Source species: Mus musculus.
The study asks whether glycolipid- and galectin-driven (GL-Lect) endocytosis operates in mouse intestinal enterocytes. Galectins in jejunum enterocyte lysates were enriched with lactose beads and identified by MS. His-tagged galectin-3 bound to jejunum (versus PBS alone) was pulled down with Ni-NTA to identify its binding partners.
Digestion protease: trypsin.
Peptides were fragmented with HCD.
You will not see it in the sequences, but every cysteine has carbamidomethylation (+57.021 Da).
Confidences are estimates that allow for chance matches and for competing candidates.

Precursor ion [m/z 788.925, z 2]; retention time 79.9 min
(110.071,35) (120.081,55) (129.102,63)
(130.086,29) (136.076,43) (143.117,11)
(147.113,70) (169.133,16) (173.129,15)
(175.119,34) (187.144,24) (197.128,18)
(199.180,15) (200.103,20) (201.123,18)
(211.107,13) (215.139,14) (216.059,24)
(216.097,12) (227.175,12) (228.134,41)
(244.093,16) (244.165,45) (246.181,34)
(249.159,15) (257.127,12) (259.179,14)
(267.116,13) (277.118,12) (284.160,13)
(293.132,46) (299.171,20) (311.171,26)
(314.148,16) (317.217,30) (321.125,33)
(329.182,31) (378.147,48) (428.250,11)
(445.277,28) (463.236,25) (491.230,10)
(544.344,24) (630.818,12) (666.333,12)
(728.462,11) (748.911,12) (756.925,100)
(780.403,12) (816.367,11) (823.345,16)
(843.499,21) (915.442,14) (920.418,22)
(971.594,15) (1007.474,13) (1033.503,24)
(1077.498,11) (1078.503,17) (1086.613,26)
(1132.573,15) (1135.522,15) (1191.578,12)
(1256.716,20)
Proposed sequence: (+26.02)-M(+15.99)FGIDKDAIVQAVK - very likely, 85% / something else - long shot, 15%
PTMs: an acetaldehyde adduct on the N-terminus and oxidation on M1
Backbone bonds with an ion: 12 of 13
Source protein: Transketolase (Tkt, P40142)
Protein positions: 604-617
Precursor neutral mass: 1575.835 Da
Residues whose order the peaks leave open: M1-F2
Peak annotations: 147.113 is y(1), 246.181 is y(2), 317.217 is y(3), 445.277 is y(4), 544.344 is y(5), 728.462 is y(7), 843.499 is y(8), 971.594 is y(9), 1086.613 is y(10), 1256.716 is y(12), 321.125 is b(2), 378.147 is b(3), 491.230 is b(4), 920.418 is b(8), 1033.503 is b(9), 1132.573 is b(10), 630.818 is b(11)^2+, 666.333 is b(12)^2+, 129.102 is y(1)-H2O, 130.086 is y(1)-NH3, 428.250 is y(4)-NH3, 257.127 is b(2)-CH4SO, 314.148 is b(3)-CH4SO, 293.132 is a(2), 463.236 is a(4), 756.925 is prec-CH4SO^2+, 780.403 is prec-NH3^2+, 200.103 is int(QA), 228.134 is int(VQ), 299.171 is int(VQA), 120.081 is imm F